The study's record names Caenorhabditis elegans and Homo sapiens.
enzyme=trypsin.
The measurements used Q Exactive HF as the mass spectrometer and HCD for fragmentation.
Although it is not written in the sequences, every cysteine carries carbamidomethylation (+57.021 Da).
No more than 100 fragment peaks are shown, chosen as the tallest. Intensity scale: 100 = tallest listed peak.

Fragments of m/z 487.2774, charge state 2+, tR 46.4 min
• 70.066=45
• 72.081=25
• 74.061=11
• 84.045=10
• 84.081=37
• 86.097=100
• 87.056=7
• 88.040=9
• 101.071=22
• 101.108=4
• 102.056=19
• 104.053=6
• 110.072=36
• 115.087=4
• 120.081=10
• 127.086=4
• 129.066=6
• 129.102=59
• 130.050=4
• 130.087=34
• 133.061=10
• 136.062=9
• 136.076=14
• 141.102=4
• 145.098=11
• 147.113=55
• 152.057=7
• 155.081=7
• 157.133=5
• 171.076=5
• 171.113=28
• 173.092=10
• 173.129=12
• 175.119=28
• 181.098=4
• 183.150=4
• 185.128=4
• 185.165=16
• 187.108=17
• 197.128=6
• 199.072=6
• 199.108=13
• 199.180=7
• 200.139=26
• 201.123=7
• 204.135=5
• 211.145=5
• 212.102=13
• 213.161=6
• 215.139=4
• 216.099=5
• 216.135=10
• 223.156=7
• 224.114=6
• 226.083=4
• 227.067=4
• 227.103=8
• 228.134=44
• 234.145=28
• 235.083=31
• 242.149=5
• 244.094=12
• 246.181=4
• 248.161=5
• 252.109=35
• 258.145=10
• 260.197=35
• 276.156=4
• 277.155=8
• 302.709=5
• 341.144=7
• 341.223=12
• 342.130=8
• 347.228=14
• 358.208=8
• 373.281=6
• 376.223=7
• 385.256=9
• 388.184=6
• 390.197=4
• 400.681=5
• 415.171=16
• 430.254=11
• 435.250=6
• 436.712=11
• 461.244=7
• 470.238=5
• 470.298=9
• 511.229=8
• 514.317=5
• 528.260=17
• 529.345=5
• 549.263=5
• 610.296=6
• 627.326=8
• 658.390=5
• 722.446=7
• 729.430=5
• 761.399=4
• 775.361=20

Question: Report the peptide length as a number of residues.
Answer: Peptide length = 8 residues.

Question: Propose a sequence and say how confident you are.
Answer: NHYLVLSK
Match confidence: near certain, 99%

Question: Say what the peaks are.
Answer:
72.081	imm V
84.081	imm K-NH3
86.097	imm L/I
87.056	a1
101.108	imm K
110.072	imm H
129.102	y1-H2O
130.087	y1-NH3
136.076	imm Y
147.113	y1
215.139	y4-NH3²⁺
216.135	y2-H2O
224.114	a2
234.145	y2
235.083	b2-NH3
252.109	b2
347.228	y3
376.223	int(YLV)
415.171	b3
430.254	y7²⁺
511.229	b4-NH3
528.260	b4
610.296	b5-NH3
627.326	b5
722.446	y6

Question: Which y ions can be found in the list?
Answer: y1, y2, y3, y6 and y7.

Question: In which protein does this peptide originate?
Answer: Adenosine 5'-monophosphoramidase HINT3 (hint-3, D3KFR7, Caenorhabditis elegans), residues 68 to 75.

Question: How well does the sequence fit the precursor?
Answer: From the calculated m/z, 487.2769, an error of +1.0 ppm follows.